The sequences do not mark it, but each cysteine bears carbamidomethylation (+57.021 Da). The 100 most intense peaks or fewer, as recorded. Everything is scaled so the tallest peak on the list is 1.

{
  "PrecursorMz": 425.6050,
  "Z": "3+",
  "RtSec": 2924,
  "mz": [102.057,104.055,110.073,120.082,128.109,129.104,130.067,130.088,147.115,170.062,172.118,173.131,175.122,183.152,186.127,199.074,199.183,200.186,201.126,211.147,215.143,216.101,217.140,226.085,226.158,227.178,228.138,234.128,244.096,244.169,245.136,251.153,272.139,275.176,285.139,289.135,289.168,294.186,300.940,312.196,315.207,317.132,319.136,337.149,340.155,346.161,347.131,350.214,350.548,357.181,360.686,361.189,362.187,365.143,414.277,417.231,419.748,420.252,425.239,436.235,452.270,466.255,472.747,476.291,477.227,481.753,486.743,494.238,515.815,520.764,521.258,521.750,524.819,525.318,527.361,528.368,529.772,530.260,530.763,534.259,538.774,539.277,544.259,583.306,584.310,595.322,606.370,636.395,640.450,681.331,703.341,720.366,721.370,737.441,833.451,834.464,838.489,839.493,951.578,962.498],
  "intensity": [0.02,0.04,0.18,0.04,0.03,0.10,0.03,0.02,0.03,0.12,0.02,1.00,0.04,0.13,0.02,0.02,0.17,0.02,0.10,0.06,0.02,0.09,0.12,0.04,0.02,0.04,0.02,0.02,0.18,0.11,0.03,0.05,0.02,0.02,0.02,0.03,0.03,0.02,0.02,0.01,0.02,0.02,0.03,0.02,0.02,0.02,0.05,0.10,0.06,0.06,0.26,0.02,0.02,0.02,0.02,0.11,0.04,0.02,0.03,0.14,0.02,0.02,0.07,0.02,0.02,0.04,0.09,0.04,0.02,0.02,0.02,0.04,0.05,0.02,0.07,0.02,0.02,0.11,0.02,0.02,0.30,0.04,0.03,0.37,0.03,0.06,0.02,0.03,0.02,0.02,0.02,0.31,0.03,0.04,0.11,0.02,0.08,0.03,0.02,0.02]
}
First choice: LLPLTTALHAPK [0.90]
PTMs: none; Mass error: +13.6 ppm; Matched intensity: 19%; Source protein: MBL fold metallo-hydrolase (RAK27_00565, A0AAW9JRE9); Taxon: Carnobacterium maltaromaticum; Neutral mass: 1273.793 Da
Peaks accounted for:
- imm H, 110.073
- y1-H2O, 129.104
- y1-NH3, 130.088
- y1, 147.115
- a2, 199.183
- a2 isotope, 200.186
- y2-H2O, 226.158
- b2, 227.178
- y2, 244.169
- y3, 315.207
- y10+++, 350.214
- y10+++ isotope, 350.548
- y8++, 419.748
- y8++ isotope, 420.252
- y4, 452.270
- y9++, 476.291
- y10-H2O++, 515.815
- y10++, 524.819
- y10++ isotope, 525.318
- y6, 636.395
- y7, 737.441
- y8, 838.489
- y8 isotope, 839.493
- y9, 951.578

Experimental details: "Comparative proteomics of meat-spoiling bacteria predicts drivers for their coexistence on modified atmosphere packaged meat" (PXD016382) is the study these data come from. Sample details: material: bacterial cells; medium: meat simulation medium; time: exponential growth phase. The proteins underwent trypsin digestion. Instrument: Q Exactive HF-X; fragmentation: HCD.